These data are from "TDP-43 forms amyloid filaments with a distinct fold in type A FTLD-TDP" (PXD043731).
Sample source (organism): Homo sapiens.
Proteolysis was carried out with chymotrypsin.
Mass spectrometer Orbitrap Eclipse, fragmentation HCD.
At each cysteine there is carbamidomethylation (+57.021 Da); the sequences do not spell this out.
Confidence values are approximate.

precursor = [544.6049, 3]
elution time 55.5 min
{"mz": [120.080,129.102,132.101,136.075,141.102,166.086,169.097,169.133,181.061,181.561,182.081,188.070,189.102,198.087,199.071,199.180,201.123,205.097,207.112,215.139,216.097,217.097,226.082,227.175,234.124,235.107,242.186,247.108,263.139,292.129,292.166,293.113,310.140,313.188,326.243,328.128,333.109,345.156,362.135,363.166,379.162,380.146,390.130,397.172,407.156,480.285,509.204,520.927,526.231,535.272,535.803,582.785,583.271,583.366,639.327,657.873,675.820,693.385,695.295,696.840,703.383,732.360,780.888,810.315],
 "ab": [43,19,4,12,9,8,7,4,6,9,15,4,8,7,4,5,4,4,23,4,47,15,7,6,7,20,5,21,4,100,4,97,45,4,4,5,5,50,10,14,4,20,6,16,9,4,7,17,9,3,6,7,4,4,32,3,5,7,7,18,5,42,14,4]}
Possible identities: {"APADLRVVDCSCRL": "near certain, 98%"}
Elemental formula: C66H114N22O22S2; Calculated monoisotopic mass: 1630.7919 Da; Intensity explained: 18%; Backbone bonds with an ion: 9 of 13; Precursor neutral mass: 1630.793 Da; Order taken from the database: R6-V8, S11-R13
Annotation:
- y1, 132.10
- a2, 141.10
- b2, 169.10
- y13³⁺, 520.93
- y4, 535.27
- y9²⁺, 582.79
- y10²⁺, 639.33
- y5, 695.30
- y11²⁺, 696.84
- y12²⁺, 732.36
- y13²⁺, 780.89
- y6, 810.32